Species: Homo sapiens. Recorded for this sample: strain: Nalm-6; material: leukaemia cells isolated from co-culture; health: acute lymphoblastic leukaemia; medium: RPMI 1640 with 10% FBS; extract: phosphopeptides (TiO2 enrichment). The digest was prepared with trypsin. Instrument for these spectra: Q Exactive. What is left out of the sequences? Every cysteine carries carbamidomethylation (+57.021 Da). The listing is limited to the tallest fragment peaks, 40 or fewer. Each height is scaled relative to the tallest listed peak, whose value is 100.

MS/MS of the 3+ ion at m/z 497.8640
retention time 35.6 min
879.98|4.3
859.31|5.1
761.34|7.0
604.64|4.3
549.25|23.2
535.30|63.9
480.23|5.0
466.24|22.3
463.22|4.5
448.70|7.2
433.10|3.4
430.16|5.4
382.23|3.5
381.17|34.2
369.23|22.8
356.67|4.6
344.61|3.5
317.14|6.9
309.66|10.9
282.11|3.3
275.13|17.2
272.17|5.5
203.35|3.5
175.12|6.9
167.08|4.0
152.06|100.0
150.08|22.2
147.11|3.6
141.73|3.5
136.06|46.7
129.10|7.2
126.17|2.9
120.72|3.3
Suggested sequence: ARHDS[Phospho]PDPS[Phospho]PPR
Chance of being right: 0.99
Formula: C55H88N20O25P2
Calculated monoisotopic mass: 1490.5705 Da
Matched intensity: 43%
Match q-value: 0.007
Taxon: Homo sapiens
Fragment assignments: y1 175.12; y2 272.17; b5-H3PO4++ 275.13; y5++ 317.14; y3 369.23; b7-H3PO4++ 381.17; b7++ 430.16; b4 480.23; y5-H3PO4 535.30; b5-H3PO4 549.25; b7-H3PO4 761.34; b7 859.31